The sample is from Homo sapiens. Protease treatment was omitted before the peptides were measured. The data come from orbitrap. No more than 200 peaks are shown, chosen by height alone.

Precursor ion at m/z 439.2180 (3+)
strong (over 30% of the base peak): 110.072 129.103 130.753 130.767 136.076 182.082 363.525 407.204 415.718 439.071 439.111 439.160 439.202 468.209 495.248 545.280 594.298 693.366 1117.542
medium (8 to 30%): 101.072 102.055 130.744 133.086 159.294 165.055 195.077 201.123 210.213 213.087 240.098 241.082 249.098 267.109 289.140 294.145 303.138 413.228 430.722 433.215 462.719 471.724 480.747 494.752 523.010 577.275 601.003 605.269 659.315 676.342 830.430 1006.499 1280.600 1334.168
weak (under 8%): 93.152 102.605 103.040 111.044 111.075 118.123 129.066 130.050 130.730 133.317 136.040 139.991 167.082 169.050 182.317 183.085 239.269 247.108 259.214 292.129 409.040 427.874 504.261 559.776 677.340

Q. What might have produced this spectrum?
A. QEVEHVRQQY - 99%

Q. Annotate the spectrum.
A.
101.072: a1
102.055: E immonium
110.072: H immonium
111.075: H immonium M+1
136.076: Y immonium
182.082: y1
183.085: y1 M+1
240.098: b2-H2O
241.082: b2-NH3
249.098: int(EH-H2O)
267.109: int(EH)
289.140: y4-NH3²⁺
292.129: y2-H2O
303.138: b5-H2O²⁺
407.204: y6-NH3²⁺
413.228: int(RQQ)
415.718: y6²⁺
430.722: b7-H2O²⁺
433.215: prec-H2O³⁺
468.209: b4-H2O
471.724: y7-NH3²⁺
494.752: b8-H2O²⁺
495.248: b8-NH3²⁺
577.275: y4-NH3
594.298: y4
605.269: b5-H2O
676.342: y5-NH3
677.340: y5-NH3 M+1
693.366: y5
830.430: y6
1006.499: b8
1117.542: b9-NH3

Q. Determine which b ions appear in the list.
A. b8.

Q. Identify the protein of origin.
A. Cingulin (CGN, Q9P2M7), residues 513 to 522.